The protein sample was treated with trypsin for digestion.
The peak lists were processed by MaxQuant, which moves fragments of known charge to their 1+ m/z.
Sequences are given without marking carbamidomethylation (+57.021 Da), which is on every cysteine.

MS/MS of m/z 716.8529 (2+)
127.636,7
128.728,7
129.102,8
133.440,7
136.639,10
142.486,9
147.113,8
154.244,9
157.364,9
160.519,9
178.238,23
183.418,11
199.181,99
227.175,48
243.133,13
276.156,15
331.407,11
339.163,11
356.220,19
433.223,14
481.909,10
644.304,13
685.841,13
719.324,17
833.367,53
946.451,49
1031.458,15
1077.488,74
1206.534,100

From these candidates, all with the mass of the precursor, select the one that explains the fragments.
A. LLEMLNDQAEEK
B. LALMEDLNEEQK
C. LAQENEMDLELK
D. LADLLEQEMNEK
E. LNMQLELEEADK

Option: A; peptide: LLEMLNDQAEEK. The number of matched b and y ions is 9 for A, 1 for B, 1 for C, 2 for D and 1 for E.

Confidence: very strong
What each peak is:
147.113 → y1
276.156 → y2
719.324 → y6
833.367 → y7
946.451 → y8
1077.488 → y9
1206.534 → y10
227.175 → b2
356.220 → b3
129.102 → y1-H2O
199.181 → a2
243.133 → internal LE